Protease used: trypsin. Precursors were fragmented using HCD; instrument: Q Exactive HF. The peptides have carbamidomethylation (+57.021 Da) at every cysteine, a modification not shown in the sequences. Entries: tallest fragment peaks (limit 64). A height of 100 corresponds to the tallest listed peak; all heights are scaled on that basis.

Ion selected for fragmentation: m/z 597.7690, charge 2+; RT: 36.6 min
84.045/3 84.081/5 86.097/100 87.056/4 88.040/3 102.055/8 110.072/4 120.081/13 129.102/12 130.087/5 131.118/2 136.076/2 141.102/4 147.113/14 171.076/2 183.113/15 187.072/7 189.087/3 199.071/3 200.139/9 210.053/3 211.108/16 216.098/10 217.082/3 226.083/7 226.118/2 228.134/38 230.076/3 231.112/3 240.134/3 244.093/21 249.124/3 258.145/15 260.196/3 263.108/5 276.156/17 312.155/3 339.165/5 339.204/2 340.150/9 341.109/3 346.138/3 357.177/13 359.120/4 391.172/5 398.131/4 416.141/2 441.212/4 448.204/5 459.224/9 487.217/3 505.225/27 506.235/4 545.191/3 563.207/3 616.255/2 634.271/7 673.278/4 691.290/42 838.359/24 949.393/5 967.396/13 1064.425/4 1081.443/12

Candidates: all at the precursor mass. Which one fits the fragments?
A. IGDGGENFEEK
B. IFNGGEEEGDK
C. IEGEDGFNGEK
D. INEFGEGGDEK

D, INEFGEGGDEK. Series b and y, matched ions: 3 for A, 3 for B, 3 for C and 11 for D.

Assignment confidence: 99%
Fragment ions: 147.113 (y1), 276.156 (y2), 448.204 (y4), 505.225 (y5), 634.271 (y6), 691.290 (y7), 838.359 (y8), 967.396 (y9), 1081.443 (y10), 228.134 (b2), 357.177 (b3), 129.102 (y1-H2O), 130.087 (y1-NH3), 258.145 (y2-H2O), 616.255 (y6-H2O), 949.393 (y9-H2O), 1064.425 (y10-NH3), 211.108 (b2-NH3), 339.165 (b3-H2O), 340.150 (b3-NH3), 487.217 (b4-NH3), 673.278 (b6-NH3), 200.139 (a2), 187.072 (internal GE), 216.098 (internal NE-CO), 226.083 (internal NE-H2O), 230.076 (internal GGD), 244.093 (internal NE), 359.120 (internal EGGD), 84.045 (imm E-H2O), 84.081 (imm K-NH3), 86.097 (imm L/I), 87.056 (imm N), 88.040 (imm D), 102.055 (imm E), 120.081 (imm F)